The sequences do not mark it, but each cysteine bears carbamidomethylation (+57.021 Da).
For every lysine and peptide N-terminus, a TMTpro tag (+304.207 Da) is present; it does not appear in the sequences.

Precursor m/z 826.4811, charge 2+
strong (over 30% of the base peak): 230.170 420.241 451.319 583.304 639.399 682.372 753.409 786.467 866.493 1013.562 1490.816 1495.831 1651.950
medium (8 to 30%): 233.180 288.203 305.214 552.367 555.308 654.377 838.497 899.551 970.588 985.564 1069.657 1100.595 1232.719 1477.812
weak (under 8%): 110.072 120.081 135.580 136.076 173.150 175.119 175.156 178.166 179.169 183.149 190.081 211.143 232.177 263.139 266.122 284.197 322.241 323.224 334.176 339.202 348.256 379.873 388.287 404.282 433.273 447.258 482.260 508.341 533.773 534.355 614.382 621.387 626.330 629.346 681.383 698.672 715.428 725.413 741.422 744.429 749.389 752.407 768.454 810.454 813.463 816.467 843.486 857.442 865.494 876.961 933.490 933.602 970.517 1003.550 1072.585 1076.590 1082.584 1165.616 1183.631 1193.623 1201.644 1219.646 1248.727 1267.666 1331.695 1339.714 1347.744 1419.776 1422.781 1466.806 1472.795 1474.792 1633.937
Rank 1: DYVALFSTK
Probability: 0.99
Modified residues: only the fixed ones
Intensity explained: 71%
Backbone bonds with an ion: 8 of 8
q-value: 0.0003
Taxon: Python bivittatus
Residues the ladder does not order: none
Fragment ions: 120.081 [imm(F)]; 136.076 [imm(Y)]; 263.139 [internal YV]; 284.197 [internal VAL]; 305.214 [intact tag]; 334.176 [internal YVA]; 420.241 [b1]; 447.258 [internal YVAL]; 451.319 [y1]; 534.355 [y2-H2O]; 552.367 [y2]; 555.308 [a2]; 583.304 [b2]; 621.387 [y3-H2O]; 639.399 [y3]; 654.377 [a3]; 682.372 [b3]; 725.413 [a4]; 753.409 [b4]; 768.454 [y4-H2O]; 786.467 [y4]; 838.497 [a5]; 866.493 [b5]; 899.551 [y5]; 970.588 [y6]; 985.564 [a6]; 1013.562 [b6]; 1069.657 [y7]; 1082.584 [b7-H2O]; 1100.595 [b7]; 1183.631 [b8-H2O]; 1201.644 [b8]; 1232.719 [y8]; 1651.950 [precursor]

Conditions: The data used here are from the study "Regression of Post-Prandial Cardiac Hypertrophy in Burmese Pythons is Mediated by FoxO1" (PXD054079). The biological source of the sample is Python bivittatus. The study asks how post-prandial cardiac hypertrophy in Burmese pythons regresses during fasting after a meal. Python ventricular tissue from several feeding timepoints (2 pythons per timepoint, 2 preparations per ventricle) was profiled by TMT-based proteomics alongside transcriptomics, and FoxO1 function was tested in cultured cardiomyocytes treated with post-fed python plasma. Experimental condition: material: heart ventricle tissue; mixed: pooled feeding timepoints (TMT multiplex). Digestion was done with trypsin. Which instrument? Q Exactive HF-X. Where isotope peaks gave a fragment's charge, it was converted to its singly charged m/z.